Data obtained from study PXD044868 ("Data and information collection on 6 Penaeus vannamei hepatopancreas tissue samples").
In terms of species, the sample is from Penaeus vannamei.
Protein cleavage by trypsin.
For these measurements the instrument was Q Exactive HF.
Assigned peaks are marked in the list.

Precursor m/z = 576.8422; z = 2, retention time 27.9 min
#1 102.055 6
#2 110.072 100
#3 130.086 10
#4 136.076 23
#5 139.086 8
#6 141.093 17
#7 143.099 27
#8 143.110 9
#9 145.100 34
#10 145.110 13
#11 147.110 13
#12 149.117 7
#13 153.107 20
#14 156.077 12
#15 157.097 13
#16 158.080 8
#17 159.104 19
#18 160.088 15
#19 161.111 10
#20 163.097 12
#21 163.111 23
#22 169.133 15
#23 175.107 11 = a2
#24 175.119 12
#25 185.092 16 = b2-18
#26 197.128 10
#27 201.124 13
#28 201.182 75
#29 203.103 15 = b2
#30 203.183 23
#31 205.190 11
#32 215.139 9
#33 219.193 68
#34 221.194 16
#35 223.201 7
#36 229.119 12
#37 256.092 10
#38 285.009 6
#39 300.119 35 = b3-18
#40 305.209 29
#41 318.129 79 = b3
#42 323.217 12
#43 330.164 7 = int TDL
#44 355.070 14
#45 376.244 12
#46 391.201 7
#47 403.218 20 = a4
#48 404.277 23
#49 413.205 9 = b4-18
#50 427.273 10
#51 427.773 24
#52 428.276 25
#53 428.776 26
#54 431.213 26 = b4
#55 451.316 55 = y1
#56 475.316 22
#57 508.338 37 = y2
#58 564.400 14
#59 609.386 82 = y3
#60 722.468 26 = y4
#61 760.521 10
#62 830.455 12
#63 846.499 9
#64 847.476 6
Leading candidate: TTDLITGK[+304.2054], 0.99
PTMs: an iTRAQ 8-plex tag on K8 | Elemental formula: C43[13C]7H89N12[15N]O17 | Calculated mass: 1151.6705 Da | Bonds covered: 6 of 7 | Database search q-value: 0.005